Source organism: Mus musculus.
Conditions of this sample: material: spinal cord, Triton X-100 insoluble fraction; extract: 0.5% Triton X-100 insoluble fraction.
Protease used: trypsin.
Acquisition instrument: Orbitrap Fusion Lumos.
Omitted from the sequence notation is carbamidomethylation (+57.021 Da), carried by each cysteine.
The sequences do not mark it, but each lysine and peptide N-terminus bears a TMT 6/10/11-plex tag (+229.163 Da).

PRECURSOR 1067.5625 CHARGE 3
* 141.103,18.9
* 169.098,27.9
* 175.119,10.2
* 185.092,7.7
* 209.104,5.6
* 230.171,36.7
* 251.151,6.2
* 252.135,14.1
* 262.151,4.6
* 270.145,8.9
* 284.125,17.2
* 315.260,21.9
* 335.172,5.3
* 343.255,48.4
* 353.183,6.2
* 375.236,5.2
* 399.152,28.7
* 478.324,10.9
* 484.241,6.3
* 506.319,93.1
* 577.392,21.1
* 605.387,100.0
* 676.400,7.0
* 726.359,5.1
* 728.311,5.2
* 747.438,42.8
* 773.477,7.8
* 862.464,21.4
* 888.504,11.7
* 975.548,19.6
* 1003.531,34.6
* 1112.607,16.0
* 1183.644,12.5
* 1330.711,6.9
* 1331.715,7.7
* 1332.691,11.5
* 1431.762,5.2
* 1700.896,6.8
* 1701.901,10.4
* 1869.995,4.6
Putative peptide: IYVPADDLTDPAPATTFAHLDATTVLSR - 0.99
Modified residues: only the fixed ones; Elemental formula: C141[13C]4H227N34[15N]O46; Error: +1.6 ppm; Backbone bonds with an ion: 19 of 27; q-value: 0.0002; Source protein: ATP synthase F(1) complex catalytic subunit beta, mitochondrial (Atp5f1b, P56480); Position in protein: 360-387; Neutral mass: 3199.666 Da; Order taken from the database: P4-A5, L8-D10, P11-A12, P13-T15, T23-V25
Identified fragments:
141.10 internal PA-CO
169.10 internal PA
175.12 y1
209.10 internal AH
230.17 tag ion
251.15 internal HL
252.14 internal PAT-H2O
262.15 y2
270.15 internal PAT
284.13 internal PAD
315.26 a1
343.26 b1
375.24 y3
399.15 internal PADD
478.32 a2
506.32 b2
577.39 a3
605.39 b3
676.40 y6
747.44 y7
773.48 b5
862.46 y8
888.50 b6
975.55 y9
1003.53 b7
1112.61 y10
1183.64 y11
1330.71 y12
1331.72 y12 iso1
1332.69 b10
1431.76 y13
1700.90 y16
1701.90 y16 iso1